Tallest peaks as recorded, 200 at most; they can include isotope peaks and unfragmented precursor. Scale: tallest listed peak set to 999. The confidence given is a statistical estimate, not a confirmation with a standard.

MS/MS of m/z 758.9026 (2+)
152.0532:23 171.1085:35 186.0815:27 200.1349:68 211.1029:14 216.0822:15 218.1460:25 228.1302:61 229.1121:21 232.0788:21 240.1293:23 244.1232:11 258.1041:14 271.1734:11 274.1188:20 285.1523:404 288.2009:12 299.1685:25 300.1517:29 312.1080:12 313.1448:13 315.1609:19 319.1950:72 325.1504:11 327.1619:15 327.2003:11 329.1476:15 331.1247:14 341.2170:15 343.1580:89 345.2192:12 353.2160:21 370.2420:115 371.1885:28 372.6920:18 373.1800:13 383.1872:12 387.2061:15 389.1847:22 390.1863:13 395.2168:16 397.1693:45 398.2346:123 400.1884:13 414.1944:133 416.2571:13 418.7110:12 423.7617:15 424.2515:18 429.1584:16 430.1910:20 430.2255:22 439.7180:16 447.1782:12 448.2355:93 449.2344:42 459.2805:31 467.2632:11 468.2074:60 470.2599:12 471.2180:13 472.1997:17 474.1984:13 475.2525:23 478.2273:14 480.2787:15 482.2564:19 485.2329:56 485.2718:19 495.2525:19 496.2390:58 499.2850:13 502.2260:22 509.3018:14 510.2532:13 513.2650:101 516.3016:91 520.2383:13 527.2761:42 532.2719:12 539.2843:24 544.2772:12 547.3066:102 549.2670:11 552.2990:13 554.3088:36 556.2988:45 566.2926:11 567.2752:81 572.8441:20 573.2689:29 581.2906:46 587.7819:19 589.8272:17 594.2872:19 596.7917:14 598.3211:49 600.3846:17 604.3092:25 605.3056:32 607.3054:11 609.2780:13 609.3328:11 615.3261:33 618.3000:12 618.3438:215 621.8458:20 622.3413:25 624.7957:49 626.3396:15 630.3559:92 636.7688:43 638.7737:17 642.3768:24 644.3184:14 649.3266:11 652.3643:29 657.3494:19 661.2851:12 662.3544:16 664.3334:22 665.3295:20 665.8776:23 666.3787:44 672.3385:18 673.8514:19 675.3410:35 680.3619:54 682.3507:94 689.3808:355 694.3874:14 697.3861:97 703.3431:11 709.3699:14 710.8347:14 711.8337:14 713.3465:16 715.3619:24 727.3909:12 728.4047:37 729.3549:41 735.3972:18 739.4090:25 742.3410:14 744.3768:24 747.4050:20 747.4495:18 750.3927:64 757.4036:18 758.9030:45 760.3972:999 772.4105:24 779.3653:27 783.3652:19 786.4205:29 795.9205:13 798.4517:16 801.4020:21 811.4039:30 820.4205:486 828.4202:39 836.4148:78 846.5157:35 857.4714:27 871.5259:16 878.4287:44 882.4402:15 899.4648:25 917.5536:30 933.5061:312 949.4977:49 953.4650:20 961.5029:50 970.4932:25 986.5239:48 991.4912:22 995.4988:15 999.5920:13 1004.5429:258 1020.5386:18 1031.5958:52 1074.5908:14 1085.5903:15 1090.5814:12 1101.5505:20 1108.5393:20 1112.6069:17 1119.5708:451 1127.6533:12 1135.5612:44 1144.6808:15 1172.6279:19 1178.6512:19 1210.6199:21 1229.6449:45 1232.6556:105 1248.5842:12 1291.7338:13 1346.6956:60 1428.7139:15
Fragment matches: 218.1460 (y2 +AK), 319.1950 (y3 +T), 448.2355 (y4 +E), 547.3066 (y5 +V), 618.3438 (y6 +A), 689.3808 (y7 +A), 820.4205 (y8 +M), 933.5061 (y9 +L), 467.2632 (y9++), 1004.5429 (y10 +A), 1119.5708 (y11 +D), 1232.6556 (y12 +L), 1346.6956 (y13 +N), 673.8514 (y13++), 709.3699 (y14++ +A), 285.1523 (b3 +VAN), 398.2346 (b4 +L), 513.2650 (b5 +D), 697.3861 (b7 +AL), 828.4202 (b8 +M), 899.4648 (b9 +A), 970.4932 (b10 +A), 430.2255 (y4-H2O), 986.5239 (y10-H2O), 1101.5505 (y11-H2O), 495.2525 (b5-H2O), 496.2390 (b5-NH3), 566.2926 (b6-H2O), 567.2752 (b6-NH3), 680.3619 (b7-NH3), 811.4039 (b8-NH3), 882.4402 (b9-NH3), 953.4650 (b10-NH3), 370.2420 (a4), 485.2718 (a5), 750.3927 (prec-NH3++), 758.9030 (prec++), 274.1188 (internal MAA), 299.1685 (internal ANL), 300.1517 (internal LDA), 343.1580 (internal NLD), 371.1885 (internal AAVE), 387.2061 (internal ALMA), 414.1944 (internal ANLD), 449.2344 (y4 isotope)
Interpretation: VANLDALMAAVETAK, 0.99
Modifications: none | Elemental formula: C65H113N17O22S | Precursor error: -4.0 ppm | Intensity explained: 49% | Cleavages seen: 13 of 14 | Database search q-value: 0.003 | From protein: Phage particle protein (gp48, A9J7E5) | Location: 62-76 | Taxon: Pseudomonas phage | Neutral mass: 1515.791 Da | Peptide ends: one end was not made by the enzyme

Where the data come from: Derived from Pseudomonas phage LUZ19. Protein cleavage by trypsin. Mass spectrometer used: impact II.